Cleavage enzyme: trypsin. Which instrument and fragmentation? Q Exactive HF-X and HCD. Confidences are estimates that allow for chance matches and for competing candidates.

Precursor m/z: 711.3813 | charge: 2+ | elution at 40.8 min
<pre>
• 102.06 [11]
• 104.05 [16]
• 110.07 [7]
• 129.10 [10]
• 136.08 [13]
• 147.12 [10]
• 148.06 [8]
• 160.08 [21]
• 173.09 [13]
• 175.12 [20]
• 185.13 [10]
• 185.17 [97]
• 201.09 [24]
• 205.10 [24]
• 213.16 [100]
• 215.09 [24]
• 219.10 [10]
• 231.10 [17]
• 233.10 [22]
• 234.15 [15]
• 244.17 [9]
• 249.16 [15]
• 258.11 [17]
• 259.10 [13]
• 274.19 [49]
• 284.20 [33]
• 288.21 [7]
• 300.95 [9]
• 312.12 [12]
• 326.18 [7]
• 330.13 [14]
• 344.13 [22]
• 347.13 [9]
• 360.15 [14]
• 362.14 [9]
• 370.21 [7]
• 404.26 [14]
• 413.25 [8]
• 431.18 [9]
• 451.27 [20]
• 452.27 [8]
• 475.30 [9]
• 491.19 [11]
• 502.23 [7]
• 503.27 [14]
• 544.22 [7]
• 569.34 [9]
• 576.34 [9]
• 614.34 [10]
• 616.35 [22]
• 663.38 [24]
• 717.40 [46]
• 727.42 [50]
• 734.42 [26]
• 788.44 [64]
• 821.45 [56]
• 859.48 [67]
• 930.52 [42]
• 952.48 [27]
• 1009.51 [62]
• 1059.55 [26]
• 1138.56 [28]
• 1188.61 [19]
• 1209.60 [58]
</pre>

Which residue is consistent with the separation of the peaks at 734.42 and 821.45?
The gap comes to 87.03. The residue that fits is serine (S), residue mass 87.03.

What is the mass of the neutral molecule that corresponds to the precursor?
1420.748 Da [(m/z − 1.00728) × 2].

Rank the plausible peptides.
VLAEGMSASTAGLSK
Certainty: 99%

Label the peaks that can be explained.
y1 = 147.12 | y2 = 234.15 | y4 = 404.26 | y6 = 576.34 | y7 = 663.38 | y8 = 734.42 | y9 = 821.45 | y11 = 1009.51 | y12 = 1138.56 | y13 = 1209.60 | b2 = 213.16 | b3 = 284.20 | b4 = 413.25 | b13 = 1188.61 | y1-H2O = 129.10 | a2 = 185.17 | internal TA = 173.09 | internal LA = 185.13 | internal AE = 201.09 | internal AEG = 258.11 | Imm-E = 102.06 | Imm-M = 104.05
Likely interfering peptide: MTEEAAATLNDVR (2+), giving y1 = 175.12 | b2 = 233.10 | y2 = 274.19 | b3 = 362.14 | b4 = 491.19 | y4 = 503.27 | y5 = 616.35 | y6 = 717.40 | y7 = 788.44 | y8 = 859.48 | y9 = 930.52 | y10 = 1059.55